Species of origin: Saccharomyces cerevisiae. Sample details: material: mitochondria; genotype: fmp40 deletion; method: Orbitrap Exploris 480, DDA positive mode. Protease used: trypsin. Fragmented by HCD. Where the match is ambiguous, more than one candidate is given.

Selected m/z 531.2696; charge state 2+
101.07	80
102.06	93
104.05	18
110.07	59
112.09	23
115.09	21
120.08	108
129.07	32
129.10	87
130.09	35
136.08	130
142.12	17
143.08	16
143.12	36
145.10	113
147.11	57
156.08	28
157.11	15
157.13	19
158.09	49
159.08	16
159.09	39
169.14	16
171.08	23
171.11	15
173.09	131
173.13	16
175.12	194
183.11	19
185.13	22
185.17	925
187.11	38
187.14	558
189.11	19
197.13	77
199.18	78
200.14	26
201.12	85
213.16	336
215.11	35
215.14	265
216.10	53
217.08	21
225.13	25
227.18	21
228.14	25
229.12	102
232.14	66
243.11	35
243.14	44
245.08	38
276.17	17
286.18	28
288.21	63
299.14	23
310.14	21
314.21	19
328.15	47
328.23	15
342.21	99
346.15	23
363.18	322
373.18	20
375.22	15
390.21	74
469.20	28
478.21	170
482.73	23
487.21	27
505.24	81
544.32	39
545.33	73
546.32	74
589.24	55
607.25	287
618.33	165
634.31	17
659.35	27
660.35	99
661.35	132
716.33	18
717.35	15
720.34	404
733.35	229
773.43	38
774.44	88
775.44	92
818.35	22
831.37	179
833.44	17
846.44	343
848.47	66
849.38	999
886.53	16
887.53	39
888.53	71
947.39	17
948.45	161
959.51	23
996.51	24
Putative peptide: LVELEDMGR (confidence 99%)
Modifications: none | Molecular formula: C44H76N12O16S | Monoisotopic mass: 1060.5223 Da | Precursor error: +2.2 ppm | Protein match: Mitochondrial-processing peptidase subunit alpha (MAS2, P11914) | Taxon: Saccharomyces cerevisiae | Stretches of unproven order: none
Assigned peaks: 102.06 = immonium E; 104.05 = immonium M; 112.09 = immonium R-17; 157.11 = y1-18; 158.09 = y1-17; 175.12 = y1; 185.17 = a2; 201.12 = internal VE-28; 213.16 = b2; 215.11 = y2-17; 217.08 = internal ED-28; 225.13 = internal EL-18; 229.12 = internal VE; 232.14 = y2; 243.14 = internal EL; 245.08 = internal ED; 314.21 = a3; 342.21 = b3; 346.15 = y3-17; 363.18 = y3; 478.21 = y4; 589.24 = y5-18; 607.25 = y5; 720.34 = y6; 831.37 = y7-18; 849.38 = y7; 948.45 = y8
Another precursor seems to contribute: TLLDIDNTR/2 at m/z 530.79, with 215.14 = b2; 276.17 = y2; 328.23 = b3; 390.21 = y3; 505.24 = y4; 618.33 = y5; 733.35 = y6; 846.44 = y7